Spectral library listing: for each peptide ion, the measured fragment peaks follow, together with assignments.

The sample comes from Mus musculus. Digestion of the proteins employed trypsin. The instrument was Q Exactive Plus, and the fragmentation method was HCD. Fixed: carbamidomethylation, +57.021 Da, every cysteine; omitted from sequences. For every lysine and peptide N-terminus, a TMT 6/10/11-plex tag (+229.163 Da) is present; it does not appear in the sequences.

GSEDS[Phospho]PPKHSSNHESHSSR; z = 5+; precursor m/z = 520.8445
102.06,36 imm E
110.07,181 imm H
112.09,23 imm R-NH3
149.04,86
150.04,15
167.06,492
168.06,141
169.05,64
175.12,40 y1
221.08,18
223.06,102
225.04,41
225.10,27
230.17,55 whole tag
239.09,120
241.09,31
243.62,41 y4++
259.20,16 a1
262.15,21 y2
281.05,53
282.05,56
283.05,23
287.14,57 y5++
299.06,999
301.06,469
342.66,28 y6-H2O++
344.98,109
345.98,140
346.97,77
349.18,82 y3
359.03,111
360.03,138
361.03,86
369.68,34
378.69,129
415.04,95
416.04,281
417.04,184
418.99,32
422.24,19
434.05,11
443.99,20
449.92,37
450.48,23
450.73,24
454.73,69
454.89,53
454.98,50
459.25,30
462.24,19
471.29,16
471.76,45
472.81,67
476.24,23
486.24,61 y4
487.55,34
487.62,18
487.91,27
488.60,20
488.94,37
489.06,19
494.04,21
494.24,42
494.64,10
497.65,83
497.84,79
498.05,39
498.25,34
500.75,16
501.25,191 p-H3PO4^5
501.45,147 p-H3PO4^5 M+1
501.65,78 p-H3PO4^5 M+2
501.85,21 p-H3PO4^5 M+3
502.05,23
503.27,45 b3
505.25,10
532.27,10
541.27,18 y12+++
555.29,48
557.80,29
561.95,19
564.24,34 y10++
567.62,32
573.27,110 y5
573.62,92 y13+++
586.31,18
587.94,11 b12+++
591.64,39
592.30,11
600.97,40
618.29,45 b4
619.84,26 b8-H3PO4++
644.32,22
687.32,93 b5-H3PO4
702.31,37 y6
Conf.: 98%

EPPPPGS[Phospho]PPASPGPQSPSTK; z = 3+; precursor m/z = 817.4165
101.07,47 imm Q
110.07,94
115.09,64
136.08,53
155.08,92 PG internal
167.08,71
175.12,112
226.12,205 PQ internal
230.17,445 whole tag
256.13,58 PAS internal
269.16,54
272.17,49
277.16,258
283.14,59 GPQ internal
313.15,128 PQS internal
321.16,118
325.19,48
325.69,156
331.21,73 y4++
335.17,80
345.20,75
349.19,72 PPPG internal
353.18,103 PPAS internal
359.21,249 b1
365.72,46 y5-H2O++
370.17,49 GPQS internal
376.28,527 y1
380.19,133 PGPQ internal
418.21,53
437.24,71
446.24,51 PPPPG internal
449.22,111
456.27,231 b2
458.28,116
462.76,65
467.23,121 PGPQS internal
471.77,341
473.33,73
477.32,83 y2
478.28,49 y7-H2O++
478.77,52 y7-NH3++
485.76,425
487.28,239 y7++
489.36,170
515.26,303
515.79,84 y8++
533.27,48
553.32,82 b3
555.31,118 y9-H2O++
555.81,132 y9-NH3++
564.31,904 y9++
569.81,103
588.43,56
599.33,76 y10-NH3++
604.32,161
607.83,150 y10++
612.32,56
613.32,104
622.38,49 a4
650.38,52 b4
661.41,999 y4
674.33,56
702.46,77
710.36,53
719.38,397
728.38,158
731.40,63
740.41,234 y13++
748.44,458 y5
752.39,53
759.86,51
760.40,46
767.90,76
768.36,220
769.39,102
777.38,46
780.40,89
784.10,50
784.45,227
784.74,51
785.05,69
785.74,54
799.49,561
804.44,62 b6
849.43,112
867.43,144
868.45,65
873.47,416 b7-H3PO4
891.47,81
947.39,80
970.52,53 b8-H3PO4
971.51,45
973.56,145 y7
1030.58,145 y8
1127.63,431 y9
1138.60,45 b10-H3PO4
1207.63,93
1214.67,65 y10
1225.64,130 b11-H3PO4
1305.62,56 b11-H2O
Conf.: 99%

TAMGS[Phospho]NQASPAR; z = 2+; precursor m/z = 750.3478
101.07,22 imm Q
110.07,29
112.09,14 imm R-NH3
136.06,49
136.08,45
157.13,36
158.09,22 y1-NH3
169.10,17
173.15,18
175.12,107 y1
175.16,17
176.16,32
185.13,37
230.17,130 whole tag
250.09,137
251.07,23
303.22,17 a1
320.14,41
326.18,56 y3-NH3
331.22,49 b1
343.21,53 y3
345.21,18
351.73,17
402.25,43 b2
405.22,22
430.24,24 y4
433.22,22
455.81,18
490.24,21
497.77,22
501.28,43 y5
506.78,62
528.28,43
531.27,17
532.29,26
533.30,39 b3
555.76,231
561.28,84
564.77,16
568.26,155
577.27,229
586.27,102
602.37,18
625.38,10
626.25,24
659.34,31 b5-H3PO4
679.35,23
686.35,43
692.35,103
695.36,30
700.40,71
700.88,77
701.36,999 p-H3PO4++
705.32,32
710.36,300
711.07,25
716.74,87
717.08,321
717.41,288
717.75,168
718.40,29
723.08,50
723.41,33
723.74,17
724.39,20
741.34,35 p-H2O++
743.38,33 y7
773.40,13
869.42,26 y9-H3PO4
880.44,19
996.05,31
997.05,49
1000.46,22 y10-H3PO4
1001.48,18
1059.51,32 b9-H3PO4
1071.50,28 y11-H3PO4
1172.55,10
1243.59,42
1244.58,47
1245.59,62
1247.59,40
Conf.: 99%

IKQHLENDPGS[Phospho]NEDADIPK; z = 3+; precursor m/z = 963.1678
103.39,28
103.43,38
103.47,22
110.07,21 imm H
138.06,22
155.13,20
157.13,30
159.13,28
175.12,22
176.16,33
230.17,271 whole tag
247.20,23
259.20,50
343.25,33 b1
376.28,114 y1
469.32,57
472.33,28
473.33,701 y2
483.32,160 b4++
525.86,33
539.86,129 b5++
582.22,27
586.41,239 y3
590.39,22
604.38,133 b6++
631.40,37
661.40,101 b7++
677.34,132 y11-H3PO4++
682.93,21
700.52,29 b2
701.44,56 y4
709.91,62 b8-H2O++
710.41,87 b8-NH3++
718.42,79
718.92,999 b8++
726.33,52 y11++
767.45,18 b9++
768.28,56
772.48,116 y5
787.44,20 b10-NH3++
795.96,35 b10++
828.57,35 b3
830.46,47 b11-H3PO4++
864.47,38
864.79,73
870.47,19 y6-NH3
879.47,17
881.37,30
885.49,18
887.50,73 y6
887.98,18
897.12,18
897.45,38
898.87,18
913.95,48
914.46,62
918.82,18
919.50,20
924.51,76
924.84,200
930.17,67
930.51,513 p-H3PO4+++
934.75,27
934.99,43
936.51,33
936.84,64
937.49,18
938.76,19
939.01,123
939.26,165
939.51,182
943.52,29
943.76,21
952.00,24 b13-H3PO4++
952.51,31
957.50,29
957.83,23
959.50,23
965.63,36 b4
1001.02,25
1009.52,55 b14-H3PO4++
1016.55,25 y7
1078.72,23 b5
1093.55,18
1094.05,27
1094.55,41
1102.56,97 b16-H3PO4++
1130.59,31 y8
1159.10,32 b17-H3PO4++
1199.62,54 y9-H3PO4
1278.72,23
1279.70,28
1282.69,19
1316.70,36
1321.82,24
1322.80,18
1353.69,162 y11-H3PO4
1371.70,21
1436.83,164 b8
1451.67,32 y11
Conf.: 99%

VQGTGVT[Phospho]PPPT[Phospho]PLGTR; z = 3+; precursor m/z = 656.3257
110.07,29
136.08,26
138.09,28
153.10,137
167.12,31 PP-CO internal
175.12,106 y1
181.10,151
183.11,53
184.10,49
195.11,60 PP internal
209.09,50
229.12,43
230.17,136 whole tag
234.12,24
240.13,82
252.17,73
272.17,35 y5++
278.15,187
299.18,130
301.24,61 a1
313.68,92 y6-H3PO4++
327.69,134
329.24,166 b1
333.19,86 y3
362.21,28 y7-H3PO4++
363.23,34
375.20,129
376.13,95 T[Phospho]PP internal
376.27,52
396.73,29
410.74,147 y8-H3PO4++
411.19,50
411.25,55
413.75,80
418.75,49
419.24,25
419.74,37
427.75,46
429.30,24 a2
450.26,25
453.28,55
457.30,168 b2
459.26,259 y9-H3PO4++
459.72,268
461.78,49
462.28,999
468.27,52
472.27,24
473.18,26 T[Phospho]PPP internal
476.28,173
491.29,29
508.25,264 y9++
514.32,116 b3
525.31,40 y5-H2O
543.33,645 y5
549.77,46 y10-H3PO4++
571.34,33
587.37,64 a4
591.01,62
597.01,36
614.85,55
615.36,255 b4
616.07,28
620.34,30
623.67,56 p-H3PO4+++
624.03,78
626.36,171 y6-H3PO4
628.36,54
630.03,33
631.81,24
644.39,29 a5
654.36,122
671.38,47
672.39,655 b5
723.42,451 y7-H3PO4
723.54,16
741.42,39
743.46,108 a6
744.37,41
769.37,47
771.46,220 b6
776.44,248
820.47,246 y8-H3PO4
821.39,58 y7
826.39,63
828.50,33
836.48,37
838.48,90
839.47,31
848.47,25
854.49,657 b7-H3PO4
857.48,15
917.52,177 y9-H3PO4
918.43,164 y8
935.52,35
951.54,20 b8-H3PO4
984.53,15
1000.56,47
1015.50,43 y9
1098.54,27 y10-H3PO4
Conf.: 99%

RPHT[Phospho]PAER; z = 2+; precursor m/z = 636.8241
110.07,22 imm H
112.09,37 imm R-NH3
157.11,19 y1-H2O
175.12,107 y1
230.17,21 whole tag
344.25,57
386.27,96 b1
454.24,16 y4-H2O
472.25,211 y4
509.79,41
549.31,13
555.29,23 y5-H3PO4
557.82,48
565.82,21
566.82,215
570.81,16
573.84,57
578.83,47
579.32,185
587.34,42
587.84,999 p-H3PO4++
596.84,199
620.38,21 b3
686.39,17
703.42,189 b4-H3PO4
789.40,58 y7-H3PO4
807.41,16
1000.54,25 b7-H3PO4
1018.56,29
1035.58,18
1044.53,21
1045.53,36
1047.53,17
1049.54,20
Conf.: 98%